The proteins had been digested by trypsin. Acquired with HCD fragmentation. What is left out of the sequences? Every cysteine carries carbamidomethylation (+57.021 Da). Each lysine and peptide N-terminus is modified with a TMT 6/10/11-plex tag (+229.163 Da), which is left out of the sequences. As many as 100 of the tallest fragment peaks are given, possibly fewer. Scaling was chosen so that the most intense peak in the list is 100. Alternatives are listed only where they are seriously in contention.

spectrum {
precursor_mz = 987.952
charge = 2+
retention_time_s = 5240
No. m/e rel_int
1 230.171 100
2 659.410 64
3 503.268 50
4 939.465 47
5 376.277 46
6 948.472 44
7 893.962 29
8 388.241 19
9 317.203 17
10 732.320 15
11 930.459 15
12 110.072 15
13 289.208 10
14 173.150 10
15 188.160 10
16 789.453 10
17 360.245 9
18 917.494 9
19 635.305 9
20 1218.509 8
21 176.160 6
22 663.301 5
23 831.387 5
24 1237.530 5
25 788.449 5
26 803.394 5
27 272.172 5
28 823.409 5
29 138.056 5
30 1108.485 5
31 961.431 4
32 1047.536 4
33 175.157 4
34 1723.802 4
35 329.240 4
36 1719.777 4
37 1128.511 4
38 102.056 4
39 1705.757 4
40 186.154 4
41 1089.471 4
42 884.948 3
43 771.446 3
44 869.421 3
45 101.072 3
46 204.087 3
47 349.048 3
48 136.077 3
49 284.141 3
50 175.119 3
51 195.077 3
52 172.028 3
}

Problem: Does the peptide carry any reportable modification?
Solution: Yes, this peptide carries phosphorylation on S5.

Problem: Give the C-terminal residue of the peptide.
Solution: K (lysine).

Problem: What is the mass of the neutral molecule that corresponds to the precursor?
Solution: 1973.889 Da, where the mass equals 2 times (m/z − 1.00728).

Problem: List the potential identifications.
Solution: SADCS(ph)VEEEPWK
Posterior probability: 99%

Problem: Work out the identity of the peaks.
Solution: {"376.277": "y1", "659.410": "y3", "788.449": "y4", "917.494": "y5", "317.203": "b1", "388.241": "b2", "503.268": "b3", "663.301": "b4", "732.320": "b5-H3PO4", "831.387": "b6-H3PO4", "1089.471": "b8-H3PO4", "1218.509": "b9-H3PO4", "289.208": "a1", "360.245": "a2", "635.305": "a4", "284.141": "internal PW", "102.056": "immonium E", "230.171": "tag ion"}